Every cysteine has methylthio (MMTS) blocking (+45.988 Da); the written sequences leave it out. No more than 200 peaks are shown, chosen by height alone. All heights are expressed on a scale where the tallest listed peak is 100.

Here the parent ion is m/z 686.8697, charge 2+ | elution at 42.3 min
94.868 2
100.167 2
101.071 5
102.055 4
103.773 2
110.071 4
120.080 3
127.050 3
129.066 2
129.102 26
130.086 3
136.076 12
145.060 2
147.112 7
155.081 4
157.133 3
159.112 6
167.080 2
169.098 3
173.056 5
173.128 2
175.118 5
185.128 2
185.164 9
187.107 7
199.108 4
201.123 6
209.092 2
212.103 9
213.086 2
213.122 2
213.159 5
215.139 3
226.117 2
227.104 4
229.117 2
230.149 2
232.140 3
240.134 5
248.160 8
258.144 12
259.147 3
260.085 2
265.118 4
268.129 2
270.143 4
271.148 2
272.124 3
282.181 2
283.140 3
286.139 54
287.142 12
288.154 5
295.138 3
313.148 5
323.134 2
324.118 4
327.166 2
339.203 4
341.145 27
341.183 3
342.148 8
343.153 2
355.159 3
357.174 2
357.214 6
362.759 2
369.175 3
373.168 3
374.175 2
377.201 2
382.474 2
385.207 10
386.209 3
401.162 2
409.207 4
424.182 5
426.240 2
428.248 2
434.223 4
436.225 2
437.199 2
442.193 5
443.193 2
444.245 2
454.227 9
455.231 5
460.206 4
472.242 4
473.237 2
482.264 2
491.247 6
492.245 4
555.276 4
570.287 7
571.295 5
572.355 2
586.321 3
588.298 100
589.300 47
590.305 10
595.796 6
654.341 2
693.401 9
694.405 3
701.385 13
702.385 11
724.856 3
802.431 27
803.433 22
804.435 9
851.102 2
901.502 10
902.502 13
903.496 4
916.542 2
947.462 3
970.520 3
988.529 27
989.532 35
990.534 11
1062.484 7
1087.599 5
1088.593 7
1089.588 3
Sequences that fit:
1. GDIVSVTLPGGETK - secure
Chemical formula: C59H101N15O22
Mass error: +0.2 ppm
Matched intensity: 69%
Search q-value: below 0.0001
Precursor neutral mass: 1371.725 Da
Residues the ladder does not order: G1-D2
Peak labels:
m/z 102.055: Imm-E
m/z 129.102: y1-H2O
m/z 130.086: y1-NH3
m/z 145.060: a2
m/z 147.112: y1
m/z 155.081: int(PG)
m/z 159.112: int(VS-CO)
m/z 169.098: int(VS-H2O)
m/z 173.056: b2
m/z 173.128: int(VT-CO)
m/z 185.164: int(IV-CO)
m/z 187.107: int(VS)
m/z 201.123: int(VT)
m/z 212.103: int(PGG)
m/z 213.159: int(IV)
m/z 215.139: int(TL)
m/z 229.117: int(DI)
m/z 230.149: y2-H2O
m/z 248.160: y2
m/z 258.144: a3
m/z 259.147: a3 isotope
m/z 268.129: b3-H2O
m/z 270.143: int(SVT-H2O)
m/z 286.139: b3
m/z 287.142: b3 isotope
m/z 288.154: int(SVT)
m/z 341.145: int(PGGE)
m/z 342.148: int(PGGE) isotope
m/z 343.153: int(PGGE) 2nd isotope
m/z 357.214: a4
m/z 377.201: y3
m/z 385.207: b4
m/z 386.209: b4 isotope
m/z 434.223: y4
m/z 442.193: int(PGGET)
m/z 443.193: int(PGGET) isotope
m/z 444.245: a5
m/z 454.227: b5-H2O
m/z 455.231: b5-H2O isotope
m/z 472.242: b5
m/z 473.237: y5-H2O
m/z 491.247: y5
m/z 492.245: y5 isotope
m/z 570.287: y6-H2O
m/z 571.295: y6-H2O isotope
m/z 588.298: y6
m/z 589.300: y6 isotope
m/z 590.305: y6 2nd isotope
m/z 654.341: b7-H2O
m/z 701.385: y7
m/z 702.385: y7 isotope
m/z 802.431: y8
m/z 803.433: y8 isotope
m/z 804.435: y8 2nd isotope
m/z 901.502: y9
m/z 970.520: y10-H2O
m/z 988.529: y10
m/z 1087.599: y11

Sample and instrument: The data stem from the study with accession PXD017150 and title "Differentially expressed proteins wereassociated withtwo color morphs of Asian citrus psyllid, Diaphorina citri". The analysed material came from Diaphorina citri. Protease used: trypsin. The instrument used was Q Exactive.